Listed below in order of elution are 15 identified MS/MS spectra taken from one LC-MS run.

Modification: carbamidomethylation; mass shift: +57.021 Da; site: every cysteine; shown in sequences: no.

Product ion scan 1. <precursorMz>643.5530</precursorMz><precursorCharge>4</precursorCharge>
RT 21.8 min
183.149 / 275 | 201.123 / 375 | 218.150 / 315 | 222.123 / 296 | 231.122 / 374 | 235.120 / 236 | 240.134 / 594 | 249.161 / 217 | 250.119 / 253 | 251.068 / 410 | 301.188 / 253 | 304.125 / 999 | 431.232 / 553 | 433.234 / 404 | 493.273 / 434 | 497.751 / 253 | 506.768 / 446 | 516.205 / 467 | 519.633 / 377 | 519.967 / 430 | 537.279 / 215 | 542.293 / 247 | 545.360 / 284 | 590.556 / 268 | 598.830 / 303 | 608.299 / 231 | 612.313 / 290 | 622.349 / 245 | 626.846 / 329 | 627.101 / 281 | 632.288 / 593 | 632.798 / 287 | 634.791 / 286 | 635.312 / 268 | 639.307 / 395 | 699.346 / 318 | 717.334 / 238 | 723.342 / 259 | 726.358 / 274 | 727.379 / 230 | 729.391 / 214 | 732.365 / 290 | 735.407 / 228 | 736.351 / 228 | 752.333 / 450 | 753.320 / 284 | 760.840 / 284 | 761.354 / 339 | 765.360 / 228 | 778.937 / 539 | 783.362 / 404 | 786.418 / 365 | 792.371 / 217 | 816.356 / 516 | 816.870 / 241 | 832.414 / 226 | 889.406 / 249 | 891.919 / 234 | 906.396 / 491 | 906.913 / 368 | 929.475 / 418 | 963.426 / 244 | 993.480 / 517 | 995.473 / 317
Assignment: EKQFLNYQQEHMGSKDDFQAK (confidence 90%)
Matched peaks:
201.123 y2-NH3
218.150 y2
240.134 b2-H2O
493.273 y4
608.299 y5
632.288 y11 2+
723.342 b11 2+
752.333 y13-NH3 2+
760.840 y13 2+
816.356 y14-NH3 2+
906.396 y15 2+
963.426 y16 2+
995.473 y9

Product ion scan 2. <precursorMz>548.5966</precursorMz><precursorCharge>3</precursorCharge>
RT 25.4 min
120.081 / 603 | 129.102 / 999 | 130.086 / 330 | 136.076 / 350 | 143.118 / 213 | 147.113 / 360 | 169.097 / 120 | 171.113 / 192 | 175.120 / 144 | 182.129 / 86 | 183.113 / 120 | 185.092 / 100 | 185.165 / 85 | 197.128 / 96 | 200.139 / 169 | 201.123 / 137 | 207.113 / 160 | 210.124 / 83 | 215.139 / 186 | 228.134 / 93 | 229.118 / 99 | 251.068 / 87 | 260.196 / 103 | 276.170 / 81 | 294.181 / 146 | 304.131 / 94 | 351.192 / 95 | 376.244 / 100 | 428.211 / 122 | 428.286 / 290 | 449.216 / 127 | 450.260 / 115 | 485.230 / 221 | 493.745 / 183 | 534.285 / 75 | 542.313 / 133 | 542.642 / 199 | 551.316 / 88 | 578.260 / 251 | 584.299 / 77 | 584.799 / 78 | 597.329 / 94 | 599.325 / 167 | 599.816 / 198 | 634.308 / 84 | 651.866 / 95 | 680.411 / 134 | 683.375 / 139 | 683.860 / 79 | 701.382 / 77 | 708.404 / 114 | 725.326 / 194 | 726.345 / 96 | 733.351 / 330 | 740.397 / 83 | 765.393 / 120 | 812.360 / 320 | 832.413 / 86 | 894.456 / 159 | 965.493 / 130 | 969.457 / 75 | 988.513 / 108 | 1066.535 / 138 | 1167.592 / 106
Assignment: VAFKGDDVSFECAAK (confidence 99%)
Matched peaks:
120.081 Imm-F
129.102 y1-H2O
130.086 y1-NH3
143.118 a2
147.113 y1
171.113 b2
200.139 y2-H2O
201.123 y2-NH3
449.216 y4
578.260 y5
725.326 y6
733.351 b7
812.360 y7
832.413 b8

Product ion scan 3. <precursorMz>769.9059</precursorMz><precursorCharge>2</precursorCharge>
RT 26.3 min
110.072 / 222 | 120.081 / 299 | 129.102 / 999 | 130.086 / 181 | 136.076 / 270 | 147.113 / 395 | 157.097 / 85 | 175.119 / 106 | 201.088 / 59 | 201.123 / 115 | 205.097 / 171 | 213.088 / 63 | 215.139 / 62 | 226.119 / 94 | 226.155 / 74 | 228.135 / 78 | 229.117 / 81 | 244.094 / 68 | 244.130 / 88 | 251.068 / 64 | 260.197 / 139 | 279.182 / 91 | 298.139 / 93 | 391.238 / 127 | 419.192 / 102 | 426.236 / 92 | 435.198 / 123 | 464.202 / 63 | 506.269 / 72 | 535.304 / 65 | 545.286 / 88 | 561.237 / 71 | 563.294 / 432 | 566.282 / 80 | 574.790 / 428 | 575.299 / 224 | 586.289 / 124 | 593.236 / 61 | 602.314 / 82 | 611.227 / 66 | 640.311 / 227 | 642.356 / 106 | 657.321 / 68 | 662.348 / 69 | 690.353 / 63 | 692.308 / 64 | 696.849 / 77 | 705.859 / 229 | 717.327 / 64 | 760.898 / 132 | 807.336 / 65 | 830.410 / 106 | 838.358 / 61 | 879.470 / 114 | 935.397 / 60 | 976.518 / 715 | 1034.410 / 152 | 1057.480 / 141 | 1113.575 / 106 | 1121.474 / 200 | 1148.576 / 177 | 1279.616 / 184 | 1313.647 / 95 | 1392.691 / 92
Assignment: KPAEHPPYIDMIK (confidence 99%)
Matched peaks:
110.072 Imm-H
129.102 y1-H2O
130.086 y1-NH3
136.076 Imm-Y
147.113 y1
201.088 int AE
201.123 int ID-CO
226.155 b2
229.117 int ID
260.197 y2
279.182 b3-H2O
298.139 int PAE
391.238 y3
426.236 b4
435.198 int PAEH
506.269 y4
545.286 b5-H2O
563.294 b5
566.282 b10-NH3 2+
574.790 b10 2+
586.289 int PPYID
640.311 b11 2+
696.849 b12 2+
705.859 y12 2+
717.327 int PPYIDM
760.898 parent-H2O 2+
879.470 y7
976.518 y8
1113.575 y9
1148.576 b10
1279.616 b11
1313.647 y11
1392.691 b12

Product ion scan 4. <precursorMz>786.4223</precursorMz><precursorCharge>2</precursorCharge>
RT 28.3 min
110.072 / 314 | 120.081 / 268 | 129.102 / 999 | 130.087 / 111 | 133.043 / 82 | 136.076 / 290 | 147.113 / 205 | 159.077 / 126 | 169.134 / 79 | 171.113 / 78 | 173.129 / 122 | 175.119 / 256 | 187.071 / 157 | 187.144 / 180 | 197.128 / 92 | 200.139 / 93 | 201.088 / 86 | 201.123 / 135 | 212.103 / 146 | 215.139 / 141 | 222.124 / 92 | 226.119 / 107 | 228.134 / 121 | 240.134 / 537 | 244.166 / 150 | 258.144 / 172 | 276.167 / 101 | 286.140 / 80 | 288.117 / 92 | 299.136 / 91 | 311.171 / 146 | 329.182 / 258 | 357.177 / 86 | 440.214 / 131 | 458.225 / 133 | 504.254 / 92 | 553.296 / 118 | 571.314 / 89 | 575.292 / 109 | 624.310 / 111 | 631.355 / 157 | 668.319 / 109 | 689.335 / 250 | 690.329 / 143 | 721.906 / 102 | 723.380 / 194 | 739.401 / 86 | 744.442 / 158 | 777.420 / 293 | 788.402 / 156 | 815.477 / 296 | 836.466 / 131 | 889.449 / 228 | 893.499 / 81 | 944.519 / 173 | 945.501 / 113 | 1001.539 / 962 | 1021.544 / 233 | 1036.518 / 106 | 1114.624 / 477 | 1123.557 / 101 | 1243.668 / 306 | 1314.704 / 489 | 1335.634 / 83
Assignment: EKAELGEALNQITR (confidence 99%)
Matched peaks:
171.113 int LG
175.119 y1
187.071 int GE
187.144 int IT-CO
197.128 int IT-H2O
200.139 int KA
201.088 int AE
215.139 int IT
228.134 int LN
240.134 b2-H2O
258.144 b2
276.167 y2
311.171 b3-H2O
329.182 b3
440.214 b4-H2O
458.225 b4
553.296 b5-H2O
571.314 b5
631.355 y5
721.906 y13 2+
744.442 y6
777.420 parent-H2O 2+
815.477 y7
944.519 y8
1001.539 y9
1114.624 y10
1243.668 y11
1314.704 y12
Further peaks fit a co-eluting peptide: GTGLHSAVLGQPNSFTVNASNAGR (3+, m/z 785.73): b2 159.077, y5 504.254, y6 575.292, b7 624.310, y7 689.335, b8 723.380, y8 788.402, b9 836.466, y9 889.449, b11 1021.544, y10 1036.518, y11 1123.557

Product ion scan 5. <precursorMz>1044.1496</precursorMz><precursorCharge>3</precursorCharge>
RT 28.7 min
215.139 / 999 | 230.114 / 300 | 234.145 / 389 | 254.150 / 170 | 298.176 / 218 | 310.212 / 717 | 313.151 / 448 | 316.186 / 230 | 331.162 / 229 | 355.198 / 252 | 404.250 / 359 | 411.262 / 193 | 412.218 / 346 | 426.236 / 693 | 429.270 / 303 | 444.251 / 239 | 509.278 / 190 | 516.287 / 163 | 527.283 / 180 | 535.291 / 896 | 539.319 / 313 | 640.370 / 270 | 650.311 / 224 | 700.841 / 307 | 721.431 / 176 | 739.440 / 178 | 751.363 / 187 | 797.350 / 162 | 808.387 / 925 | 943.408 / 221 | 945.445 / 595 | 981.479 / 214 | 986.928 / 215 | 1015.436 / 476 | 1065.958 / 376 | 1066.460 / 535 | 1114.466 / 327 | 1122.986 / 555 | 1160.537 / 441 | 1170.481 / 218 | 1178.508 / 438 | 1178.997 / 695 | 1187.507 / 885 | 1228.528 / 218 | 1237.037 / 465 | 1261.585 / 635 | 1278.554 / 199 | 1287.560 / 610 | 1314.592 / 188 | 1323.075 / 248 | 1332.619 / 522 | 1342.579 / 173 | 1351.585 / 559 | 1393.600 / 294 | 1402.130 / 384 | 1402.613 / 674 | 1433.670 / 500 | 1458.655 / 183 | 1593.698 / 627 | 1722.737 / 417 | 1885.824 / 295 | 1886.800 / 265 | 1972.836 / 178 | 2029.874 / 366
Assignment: LTITGATVENTGSYECTATNTHGTDMGLSK (confidence 99%)
Matched peaks:
215.139 b2
230.114 int TGA
234.145 y2
298.176 int TIT-H2O
310.212 b3-H2O
316.186 int TIT
331.162 int TGAT
404.250 y4
411.262 b4-H2O
429.270 b4
535.291 y5
539.319 b6-H2O
640.370 b7-H2O
739.440 b8-H2O
751.363 y7
797.350 y15 2+
808.387 y8
943.408 y17 2+
945.445 y9
986.928 y18 2+
1015.436 y19 2+
1065.958 y20 2+
1066.460 y20 2+ isotope
1114.466 y21-NH3 2+
1122.986 y21 2+
1160.537 y11
1178.997 y22-NH3 2+
1187.507 y22 2+
1228.528 y23-NH3 2+
1237.037 y23 2+
1261.585 y12
1278.554 y24-H2O 2+
1287.560 y24 2+
1323.075 y25 2+
1332.619 y13
1342.579 y26-H2O 2+
1351.585 y26 2+
1393.600 y27-NH3 2+
1433.670 y14
1458.655 y28 2+
1593.698 y15
1722.737 y16
1972.836 y18
2029.874 y19

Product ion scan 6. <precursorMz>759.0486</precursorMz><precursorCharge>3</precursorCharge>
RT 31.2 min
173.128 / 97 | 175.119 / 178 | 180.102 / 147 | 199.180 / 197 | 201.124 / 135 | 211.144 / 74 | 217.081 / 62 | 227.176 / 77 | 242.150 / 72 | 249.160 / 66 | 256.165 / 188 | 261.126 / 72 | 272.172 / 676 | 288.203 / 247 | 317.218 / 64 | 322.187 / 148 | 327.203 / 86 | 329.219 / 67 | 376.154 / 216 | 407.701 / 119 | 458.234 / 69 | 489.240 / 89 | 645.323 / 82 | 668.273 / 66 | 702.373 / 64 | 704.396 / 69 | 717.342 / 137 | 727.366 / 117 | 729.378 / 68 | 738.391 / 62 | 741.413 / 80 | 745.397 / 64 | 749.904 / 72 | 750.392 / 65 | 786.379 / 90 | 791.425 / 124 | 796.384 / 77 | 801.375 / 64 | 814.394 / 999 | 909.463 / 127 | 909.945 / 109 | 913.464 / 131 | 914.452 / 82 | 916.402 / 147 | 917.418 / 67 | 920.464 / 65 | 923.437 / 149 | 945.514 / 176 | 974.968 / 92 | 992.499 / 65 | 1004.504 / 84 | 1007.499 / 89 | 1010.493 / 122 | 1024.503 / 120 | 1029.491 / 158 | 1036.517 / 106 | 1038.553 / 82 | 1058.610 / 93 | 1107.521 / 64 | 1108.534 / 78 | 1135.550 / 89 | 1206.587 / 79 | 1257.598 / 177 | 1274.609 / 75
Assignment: AALAMFQGSEDKIVPPEQSEK (confidence 90%)
Matched peaks:
256.165 b3
327.203 b4
407.701 y7 2+
717.342 y6
796.384 y7-H2O
814.394 y7
913.464 y8
974.968 y17 2+
1010.493 y18 2+

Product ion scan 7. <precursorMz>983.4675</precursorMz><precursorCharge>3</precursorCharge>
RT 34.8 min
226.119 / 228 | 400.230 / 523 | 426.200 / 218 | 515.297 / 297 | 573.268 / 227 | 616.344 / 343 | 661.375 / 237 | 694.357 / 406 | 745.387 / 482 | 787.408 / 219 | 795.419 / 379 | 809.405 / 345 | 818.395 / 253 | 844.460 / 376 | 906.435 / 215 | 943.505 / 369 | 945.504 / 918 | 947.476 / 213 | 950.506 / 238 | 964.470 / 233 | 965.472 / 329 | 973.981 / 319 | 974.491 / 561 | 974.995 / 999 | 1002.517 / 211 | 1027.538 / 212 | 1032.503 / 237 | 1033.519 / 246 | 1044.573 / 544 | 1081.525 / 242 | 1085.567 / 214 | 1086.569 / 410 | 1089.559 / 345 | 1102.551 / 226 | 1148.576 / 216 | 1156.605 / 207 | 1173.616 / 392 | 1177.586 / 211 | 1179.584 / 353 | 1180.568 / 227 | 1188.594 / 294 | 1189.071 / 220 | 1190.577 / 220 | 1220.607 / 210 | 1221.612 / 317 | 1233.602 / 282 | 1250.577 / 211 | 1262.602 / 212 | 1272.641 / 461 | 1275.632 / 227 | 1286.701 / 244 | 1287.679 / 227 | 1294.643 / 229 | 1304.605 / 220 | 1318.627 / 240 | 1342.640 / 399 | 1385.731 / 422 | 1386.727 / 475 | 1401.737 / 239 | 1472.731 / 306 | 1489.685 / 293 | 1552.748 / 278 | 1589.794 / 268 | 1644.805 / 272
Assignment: APQEFTIDTTEAGDADLEVTVETPDRK (confidence 99%)
Matched peaks:
400.230 y3-H2O
426.200 b4
515.297 y4
573.268 b5
616.344 y5
745.387 y6
787.408 b7
844.460 y7
945.504 y8
964.470 y18-H2O 2+
1027.538 y9-NH3
1044.573 y9
1081.525 y20 2+
1173.616 y10
1179.584 y22-H2O 2+
1188.594 y22 2+
1286.701 y11
1304.605 b12
1401.737 y12
1644.805 y15

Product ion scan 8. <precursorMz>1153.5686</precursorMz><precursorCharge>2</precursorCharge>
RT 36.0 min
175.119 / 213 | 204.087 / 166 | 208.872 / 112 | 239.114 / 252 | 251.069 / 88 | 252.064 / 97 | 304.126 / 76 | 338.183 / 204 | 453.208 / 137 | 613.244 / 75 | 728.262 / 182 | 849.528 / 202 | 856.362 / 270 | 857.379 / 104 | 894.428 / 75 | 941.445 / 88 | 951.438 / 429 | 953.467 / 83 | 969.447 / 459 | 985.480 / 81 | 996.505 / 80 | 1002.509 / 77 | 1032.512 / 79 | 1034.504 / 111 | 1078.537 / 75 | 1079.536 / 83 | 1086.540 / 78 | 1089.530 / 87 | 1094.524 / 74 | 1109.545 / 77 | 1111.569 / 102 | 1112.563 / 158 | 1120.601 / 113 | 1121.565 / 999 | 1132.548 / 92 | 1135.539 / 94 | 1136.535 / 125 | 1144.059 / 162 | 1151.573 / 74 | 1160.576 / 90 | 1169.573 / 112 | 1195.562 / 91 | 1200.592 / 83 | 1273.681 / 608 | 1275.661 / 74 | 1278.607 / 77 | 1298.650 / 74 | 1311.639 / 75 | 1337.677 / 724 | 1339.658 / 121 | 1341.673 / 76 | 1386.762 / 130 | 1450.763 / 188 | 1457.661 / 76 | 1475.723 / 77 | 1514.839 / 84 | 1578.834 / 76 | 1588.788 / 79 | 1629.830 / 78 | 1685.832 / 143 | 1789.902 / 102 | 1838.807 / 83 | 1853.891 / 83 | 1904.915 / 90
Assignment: THVDCDKLPEM(+15.99)DLSLFITR (confidence 90%)
Matched peaks:
175.119 y1
239.114 b2
338.183 b3
453.208 b4
613.244 b5
728.262 b6
849.528 y7
856.362 b7
941.445 a8
951.438 b8-H2O
969.447 b8
1002.509 y17-CH4SO 2+
1034.504 y17 2+
1094.524 y18-NH3 2+
1111.569 y9
1121.565 parent-CH4SO 2+
1195.562 b10
1273.681 y11-CH4SO
1337.677 y11
1386.762 y12-CH4SO
1450.763 y12
1578.834 y13
1853.891 y15

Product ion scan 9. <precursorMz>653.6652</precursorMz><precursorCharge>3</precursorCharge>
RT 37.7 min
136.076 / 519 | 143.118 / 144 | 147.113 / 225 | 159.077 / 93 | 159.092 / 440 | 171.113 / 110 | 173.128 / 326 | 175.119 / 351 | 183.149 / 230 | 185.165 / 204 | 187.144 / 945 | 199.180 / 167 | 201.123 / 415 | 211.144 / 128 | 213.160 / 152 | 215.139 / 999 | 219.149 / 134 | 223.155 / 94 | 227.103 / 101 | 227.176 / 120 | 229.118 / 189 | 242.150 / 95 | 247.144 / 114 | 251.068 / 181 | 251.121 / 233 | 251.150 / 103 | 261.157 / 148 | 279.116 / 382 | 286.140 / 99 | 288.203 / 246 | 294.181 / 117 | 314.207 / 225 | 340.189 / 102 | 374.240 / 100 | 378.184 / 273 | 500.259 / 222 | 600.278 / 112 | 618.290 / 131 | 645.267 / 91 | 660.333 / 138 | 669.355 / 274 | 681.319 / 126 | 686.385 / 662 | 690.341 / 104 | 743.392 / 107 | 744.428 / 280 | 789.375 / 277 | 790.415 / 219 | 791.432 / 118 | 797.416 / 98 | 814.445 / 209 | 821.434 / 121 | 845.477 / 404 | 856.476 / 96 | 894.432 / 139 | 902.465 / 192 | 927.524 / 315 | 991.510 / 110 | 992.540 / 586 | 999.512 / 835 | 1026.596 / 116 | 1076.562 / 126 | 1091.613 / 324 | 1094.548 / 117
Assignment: TVCSGLVGSVPLEELQDR (confidence 90%)
Matched peaks:
173.128 a2
175.119 y1
201.123 b2
500.259 y8 2+
600.278 b6-H2O
618.290 b6
660.333 y5
789.375 y6
902.465 y7
999.512 y8
Further peaks fit a co-eluting peptide: MFVLQPVSDIR (2+, m/z 652.85): b2 279.116, y2 288.203, b3 378.184, y6 686.385, y7 814.445, y8 927.524, y9 1026.596

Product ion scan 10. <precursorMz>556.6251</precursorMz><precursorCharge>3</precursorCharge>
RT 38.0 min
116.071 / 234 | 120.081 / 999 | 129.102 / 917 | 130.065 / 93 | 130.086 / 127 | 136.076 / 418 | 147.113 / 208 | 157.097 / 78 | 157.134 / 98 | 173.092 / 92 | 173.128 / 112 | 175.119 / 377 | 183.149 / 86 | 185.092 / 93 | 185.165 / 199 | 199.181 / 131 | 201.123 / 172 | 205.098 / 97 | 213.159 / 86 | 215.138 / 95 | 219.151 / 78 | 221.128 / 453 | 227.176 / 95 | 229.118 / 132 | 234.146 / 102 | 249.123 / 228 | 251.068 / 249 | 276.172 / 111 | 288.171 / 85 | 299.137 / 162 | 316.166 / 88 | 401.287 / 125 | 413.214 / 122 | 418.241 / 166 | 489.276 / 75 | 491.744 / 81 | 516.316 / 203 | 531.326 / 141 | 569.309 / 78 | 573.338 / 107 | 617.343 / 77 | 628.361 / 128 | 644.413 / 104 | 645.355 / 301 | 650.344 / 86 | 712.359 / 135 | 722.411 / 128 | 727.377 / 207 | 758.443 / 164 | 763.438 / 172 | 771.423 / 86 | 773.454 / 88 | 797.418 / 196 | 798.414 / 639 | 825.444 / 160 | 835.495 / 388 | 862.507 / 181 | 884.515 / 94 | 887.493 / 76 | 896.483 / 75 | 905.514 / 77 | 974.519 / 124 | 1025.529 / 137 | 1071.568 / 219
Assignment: LGQNPSPSELEDLIR (confidence 90%)
Matched peaks:
175.119 y1
401.287 y3
413.214 b4
516.316 y4
645.355 y5
758.443 y6
887.493 y7
974.519 y8
1071.568 y9

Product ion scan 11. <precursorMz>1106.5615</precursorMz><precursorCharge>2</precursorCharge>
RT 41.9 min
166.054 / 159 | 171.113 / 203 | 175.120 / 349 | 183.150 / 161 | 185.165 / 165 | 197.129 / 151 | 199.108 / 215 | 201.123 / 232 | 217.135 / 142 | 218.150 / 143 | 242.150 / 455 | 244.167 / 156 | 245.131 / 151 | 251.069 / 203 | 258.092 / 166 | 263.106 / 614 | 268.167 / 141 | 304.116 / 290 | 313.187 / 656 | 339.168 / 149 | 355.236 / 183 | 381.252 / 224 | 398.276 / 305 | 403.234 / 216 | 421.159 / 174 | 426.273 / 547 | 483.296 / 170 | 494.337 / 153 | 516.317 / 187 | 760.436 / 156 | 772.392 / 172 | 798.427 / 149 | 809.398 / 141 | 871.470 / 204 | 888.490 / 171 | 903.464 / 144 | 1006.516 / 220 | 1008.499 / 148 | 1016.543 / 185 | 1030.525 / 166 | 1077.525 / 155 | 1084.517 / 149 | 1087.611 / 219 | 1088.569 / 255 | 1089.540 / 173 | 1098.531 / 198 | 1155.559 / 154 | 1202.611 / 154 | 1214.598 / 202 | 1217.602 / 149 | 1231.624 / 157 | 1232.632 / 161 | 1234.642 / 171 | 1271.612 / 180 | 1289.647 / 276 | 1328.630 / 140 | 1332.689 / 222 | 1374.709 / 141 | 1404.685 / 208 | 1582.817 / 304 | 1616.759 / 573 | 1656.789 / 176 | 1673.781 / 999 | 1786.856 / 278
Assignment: LGALALGPDDSDAQQMLLNAAK (confidence 90%)
Matched peaks:
171.113 b2
201.123 y2-NH3
218.150 y2
242.150 b3
268.167 int LGP
313.187 int GALA
355.236 b4
398.276 a5
403.234 y4
426.273 b5
516.317 y5
760.436 y7
871.470 y8-NH3
888.490 y8
1016.543 y9
1087.611 y10
1202.611 y11
1289.647 y12
1404.685 y13
1616.759 y15
1673.781 y16
1786.856 y17

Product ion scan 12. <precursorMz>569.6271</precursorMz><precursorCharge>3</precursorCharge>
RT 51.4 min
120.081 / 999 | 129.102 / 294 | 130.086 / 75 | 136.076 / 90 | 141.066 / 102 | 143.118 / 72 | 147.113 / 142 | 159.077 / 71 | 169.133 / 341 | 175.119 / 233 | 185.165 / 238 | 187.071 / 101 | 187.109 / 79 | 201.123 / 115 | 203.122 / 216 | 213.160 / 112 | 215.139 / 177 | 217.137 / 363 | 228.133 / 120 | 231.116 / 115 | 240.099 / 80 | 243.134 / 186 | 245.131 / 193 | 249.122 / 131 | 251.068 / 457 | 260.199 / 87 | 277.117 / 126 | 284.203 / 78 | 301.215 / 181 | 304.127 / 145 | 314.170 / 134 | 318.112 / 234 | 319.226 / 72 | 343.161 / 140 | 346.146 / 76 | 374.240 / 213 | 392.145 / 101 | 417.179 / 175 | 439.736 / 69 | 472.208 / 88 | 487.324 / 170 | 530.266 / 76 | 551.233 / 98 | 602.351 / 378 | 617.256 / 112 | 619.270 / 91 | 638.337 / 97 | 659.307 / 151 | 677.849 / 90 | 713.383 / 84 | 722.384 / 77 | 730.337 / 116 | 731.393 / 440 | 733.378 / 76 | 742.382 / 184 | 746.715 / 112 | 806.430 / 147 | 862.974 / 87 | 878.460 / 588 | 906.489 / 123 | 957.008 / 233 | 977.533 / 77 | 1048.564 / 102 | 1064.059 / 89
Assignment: ADMVIEAVFEDINIK (confidence 99%)
Matched peaks:
120.081 Imm-F
129.102 y1-H2O
130.086 y1-NH3
147.113 y1
159.077 a2
185.165 int VI-CO
187.071 b2
203.122 int MV-CO
213.160 int VI
215.139 int IE-CO
228.133 int IN
231.116 int MV
243.134 int IE
249.122 int FE-CO
260.199 y2
277.117 int FE
314.170 int IEA
318.112 b3
343.161 int DIN
346.146 int DMV
374.240 y3
392.145 int FED
417.179 b4
439.736 y7 2+
487.324 y4
530.266 b5
602.351 y5
659.307 b6
713.383 y6-H2O
730.337 b7
731.393 y6
878.460 y7
977.533 y8
1048.564 y9

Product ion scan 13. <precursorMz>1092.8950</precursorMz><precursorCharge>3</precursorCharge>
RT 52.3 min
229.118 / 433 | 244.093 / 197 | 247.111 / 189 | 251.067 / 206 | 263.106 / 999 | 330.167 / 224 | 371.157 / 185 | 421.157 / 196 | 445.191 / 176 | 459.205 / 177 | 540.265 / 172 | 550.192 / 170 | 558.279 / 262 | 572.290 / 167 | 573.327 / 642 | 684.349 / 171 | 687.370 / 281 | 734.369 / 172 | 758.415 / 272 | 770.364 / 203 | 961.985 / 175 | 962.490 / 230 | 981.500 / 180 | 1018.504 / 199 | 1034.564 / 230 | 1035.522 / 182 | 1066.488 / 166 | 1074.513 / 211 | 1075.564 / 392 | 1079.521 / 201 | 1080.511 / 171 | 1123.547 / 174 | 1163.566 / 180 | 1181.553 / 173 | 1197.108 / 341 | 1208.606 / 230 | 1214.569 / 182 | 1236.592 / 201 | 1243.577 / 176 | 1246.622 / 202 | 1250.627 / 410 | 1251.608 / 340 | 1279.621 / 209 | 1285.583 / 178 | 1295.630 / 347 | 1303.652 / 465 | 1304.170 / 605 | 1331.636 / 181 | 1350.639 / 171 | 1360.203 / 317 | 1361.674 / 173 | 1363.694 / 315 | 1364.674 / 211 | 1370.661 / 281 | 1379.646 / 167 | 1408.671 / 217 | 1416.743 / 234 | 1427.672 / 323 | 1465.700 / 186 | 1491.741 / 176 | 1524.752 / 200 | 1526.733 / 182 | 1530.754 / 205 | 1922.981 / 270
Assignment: VESELLNVDELISTNEKLSEYLANPTLDK (confidence 90%)
Matched peaks:
229.118 b2
330.167 int SEL
445.191 b4
459.205 int ESEL
540.265 b5-H2O
558.279 b5
573.327 y5
687.370 y6
758.415 y7
961.985 y17 2+
962.490 y17 2+ isotope
981.500 b9-H2O
1034.564 y9
1197.108 y21 2+
1246.622 y22 2+
1250.627 y11
1251.608 b22-NH3 2+
1303.652 y23 2+
1360.203 y24 2+
1363.694 y12
1416.743 y25 2+
1524.752 b14-H2O
1922.981 y17

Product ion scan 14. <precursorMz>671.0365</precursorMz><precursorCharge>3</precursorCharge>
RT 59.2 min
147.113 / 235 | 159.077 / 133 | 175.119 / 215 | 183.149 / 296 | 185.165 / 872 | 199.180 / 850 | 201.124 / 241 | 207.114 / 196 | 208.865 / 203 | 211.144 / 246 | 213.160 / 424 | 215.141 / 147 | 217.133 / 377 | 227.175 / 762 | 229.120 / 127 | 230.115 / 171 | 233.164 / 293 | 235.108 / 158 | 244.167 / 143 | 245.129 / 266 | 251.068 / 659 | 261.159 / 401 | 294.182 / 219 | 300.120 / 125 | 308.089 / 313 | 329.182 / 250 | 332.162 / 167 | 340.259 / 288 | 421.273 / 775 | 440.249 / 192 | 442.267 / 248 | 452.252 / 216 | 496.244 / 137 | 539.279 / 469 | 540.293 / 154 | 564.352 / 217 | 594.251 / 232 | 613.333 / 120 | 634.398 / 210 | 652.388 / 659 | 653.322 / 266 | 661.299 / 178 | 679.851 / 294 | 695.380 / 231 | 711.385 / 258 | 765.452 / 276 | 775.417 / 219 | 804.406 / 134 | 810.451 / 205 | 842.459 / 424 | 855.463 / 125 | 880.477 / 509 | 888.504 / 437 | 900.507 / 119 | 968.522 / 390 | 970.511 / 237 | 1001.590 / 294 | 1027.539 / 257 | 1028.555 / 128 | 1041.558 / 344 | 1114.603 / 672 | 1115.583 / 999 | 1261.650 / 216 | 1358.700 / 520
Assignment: VTKGGPLPFSFDILSSAFK (confidence 99%)
Matched peaks:
147.113 y1
201.124 b2
294.182 y2
332.162 int PFS
452.252 y4
539.279 y5
679.851 y12 2+
765.452 y7
880.477 y8
1027.539 y9
1114.603 b11-NH3
1261.650 y11
1358.700 y12

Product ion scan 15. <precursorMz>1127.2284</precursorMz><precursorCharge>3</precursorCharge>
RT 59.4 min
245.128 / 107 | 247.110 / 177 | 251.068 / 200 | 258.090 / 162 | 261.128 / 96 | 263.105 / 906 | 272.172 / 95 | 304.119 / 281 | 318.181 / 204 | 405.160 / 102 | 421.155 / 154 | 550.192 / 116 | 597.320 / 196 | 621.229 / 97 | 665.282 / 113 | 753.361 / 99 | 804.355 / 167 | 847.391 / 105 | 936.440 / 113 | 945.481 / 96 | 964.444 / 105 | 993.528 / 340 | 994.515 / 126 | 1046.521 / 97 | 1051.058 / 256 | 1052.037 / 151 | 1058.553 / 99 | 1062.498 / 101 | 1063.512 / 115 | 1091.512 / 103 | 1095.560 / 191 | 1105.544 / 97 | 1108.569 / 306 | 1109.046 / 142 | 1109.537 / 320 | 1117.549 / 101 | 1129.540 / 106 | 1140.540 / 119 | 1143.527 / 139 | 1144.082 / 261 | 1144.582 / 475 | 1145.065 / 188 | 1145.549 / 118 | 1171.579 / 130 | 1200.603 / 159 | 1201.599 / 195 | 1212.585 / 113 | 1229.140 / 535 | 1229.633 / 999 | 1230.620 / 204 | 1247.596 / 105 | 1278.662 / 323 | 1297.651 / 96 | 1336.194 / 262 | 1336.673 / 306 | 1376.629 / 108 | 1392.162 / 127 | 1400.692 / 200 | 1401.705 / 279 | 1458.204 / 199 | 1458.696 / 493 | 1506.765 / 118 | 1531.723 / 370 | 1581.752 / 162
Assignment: FAVFDEDVGIADDFIGQFSIPFTSLRPGYR (confidence 90%)
Matched peaks:
318.181 b3
597.320 y10 2+
993.528 y17 2+
1051.058 y18 2+
1108.569 y19 2+
1144.082 y20 2+
1144.582 y20 2+ isotope
1200.603 y21 2+
1229.140 y22 2+
1229.633 y22 2+ isotope
1278.662 y23 2+
1336.194 y24 2+
1392.162 y25-NH3 2+
1400.692 y25 2+
1458.204 y26 2+
1458.696 y26 2+ isotope
1531.723 y27 2+

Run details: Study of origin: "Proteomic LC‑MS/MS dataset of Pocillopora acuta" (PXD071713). The sample is from Pocillopora acuta. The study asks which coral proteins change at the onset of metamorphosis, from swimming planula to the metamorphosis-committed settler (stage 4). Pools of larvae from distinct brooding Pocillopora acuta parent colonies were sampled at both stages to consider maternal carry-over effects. Pools of 10 larvae extracted with TFA and neutralised with Tris, reduced (TCEP), alkylated (chloroacetamide), trypsin-digested and C18-desalted. NanoLC on CSH C18 with a 45 min gradient, Q Exactive HF, positive ESI, Top20 DDA. The sample: material: whole larvae (pool of 10); time: planula larva. Enzyme used for proteolysis: trypsin. The spectra come from Q Exactive HF, and fragmentation was by HCD.